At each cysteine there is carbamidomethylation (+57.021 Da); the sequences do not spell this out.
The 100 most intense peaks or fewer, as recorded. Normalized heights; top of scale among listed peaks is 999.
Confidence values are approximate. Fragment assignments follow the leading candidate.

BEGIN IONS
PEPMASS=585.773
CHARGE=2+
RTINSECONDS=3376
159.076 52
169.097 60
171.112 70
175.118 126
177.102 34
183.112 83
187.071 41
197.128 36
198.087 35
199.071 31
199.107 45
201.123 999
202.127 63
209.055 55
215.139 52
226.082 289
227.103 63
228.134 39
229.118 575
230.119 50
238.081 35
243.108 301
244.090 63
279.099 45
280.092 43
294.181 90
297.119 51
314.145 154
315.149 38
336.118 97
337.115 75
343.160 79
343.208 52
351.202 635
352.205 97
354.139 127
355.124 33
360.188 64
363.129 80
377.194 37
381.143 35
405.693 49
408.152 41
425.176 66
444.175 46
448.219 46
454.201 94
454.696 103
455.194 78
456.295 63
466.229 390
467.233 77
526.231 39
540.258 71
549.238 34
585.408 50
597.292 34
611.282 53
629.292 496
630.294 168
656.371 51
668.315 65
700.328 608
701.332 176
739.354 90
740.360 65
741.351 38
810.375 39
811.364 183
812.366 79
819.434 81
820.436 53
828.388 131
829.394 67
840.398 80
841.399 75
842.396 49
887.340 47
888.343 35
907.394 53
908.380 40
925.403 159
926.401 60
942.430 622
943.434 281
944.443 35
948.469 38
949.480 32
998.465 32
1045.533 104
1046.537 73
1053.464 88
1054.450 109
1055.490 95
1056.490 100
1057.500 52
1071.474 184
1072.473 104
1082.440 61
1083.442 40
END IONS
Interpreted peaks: 201.123 = a2, 202.127 = a2 13C, 226.082 = int(EN-H2O), 229.118 = b2, 230.119 = b2 13C, 243.108 = int(NQ), 244.090 = int(EN), 279.099 = int(YD), 294.181 = y2, 314.145 = int(NQA), 315.149 = int(NQA) 13C, 336.118 = int(YDG), 343.160 = b3, 351.202 = y3, 352.205 = y3 13C, 405.693 = y7-H2O++, 448.219 = y4-H2O, 466.229 = y4, 467.233 = y4 13C, 611.282 = y5-H2O, 629.292 = y5, 630.294 = y5 13C, 700.328 = y6, 701.332 = y6 13C, 810.375 = y7-H2O, 811.364 = y7-NH3, 812.366 = y7-NH3 13C, 828.388 = y7, 829.394 = y7 13C, 925.403 = y8-NH3, 926.401 = y8-NH3 13C, 942.430 = y8, 943.434 = y8 13C, 944.443 = y8 13C2, 1053.464 = y9-H2O, 1054.450 = y9-NH3, 1071.474 = y9, 1072.473 = y9 13C
Best candidate: VENQAYDGFK
Confidence in the match: confident, 99%
Lower-ranked matches: none
Calculated mass: 1169.5353 Da | Explained intensity: 68% | Cleavages seen: 8 of 9 | Source protein: Thiol:disulfide interchange protein, DsbA family (SPO3446, Q5LMW6) | Location: 204-213 | Taxon: Ruegeria pomeroyi
Likely interfering peptide: LGGTTAQYAMR (2+, m/z 584.79): 171.112 = b2, 175.118 = y1, 228.134 = b3, 377.194 = y3, 540.258 = y4, 668.315 = y5, 739.354 = y6, 840.398 = y7, 998.465 = y9, 1055.490 = y10

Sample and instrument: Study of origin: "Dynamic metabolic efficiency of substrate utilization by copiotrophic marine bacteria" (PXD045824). The study covers Alteromonas macleodii and Ruegeria pomeroyi DSS-3. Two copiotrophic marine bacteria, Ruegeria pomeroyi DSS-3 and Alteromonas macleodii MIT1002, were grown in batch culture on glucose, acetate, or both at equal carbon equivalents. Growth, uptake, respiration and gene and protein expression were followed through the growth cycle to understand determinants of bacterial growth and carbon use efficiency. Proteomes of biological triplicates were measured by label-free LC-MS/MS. The sample: strain: DSS-3; material: cells; medium: acetate. Digest: trypsin. Acquired on Orbitrap Fusion.